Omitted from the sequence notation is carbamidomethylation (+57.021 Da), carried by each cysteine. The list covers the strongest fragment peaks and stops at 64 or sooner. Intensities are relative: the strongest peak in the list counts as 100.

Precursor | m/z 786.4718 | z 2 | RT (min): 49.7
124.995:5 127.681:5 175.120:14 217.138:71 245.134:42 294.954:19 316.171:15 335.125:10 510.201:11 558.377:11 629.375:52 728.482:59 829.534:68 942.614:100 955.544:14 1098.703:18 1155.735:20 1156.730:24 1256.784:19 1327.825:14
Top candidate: MIATGGVITGLAALKR
Reliability: very high
Other candidates: none
Molecular formula: C69H126N20O19S
Matched intensity: 80%
Bond coverage: 9 of 15
Matched peaks:
175.120  y1
217.138  a2
245.134  b2
316.171  b3
558.377  y5
728.482  y7
829.534  y8
942.614  y9
1098.703  y11
1155.735  y12
1156.730  y12 isotope
1256.784  y13
1327.825  y14

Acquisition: Taxonomy: Homo sapiens. Digestion of the proteins employed trypsin. Fragment ions were generated by HCD.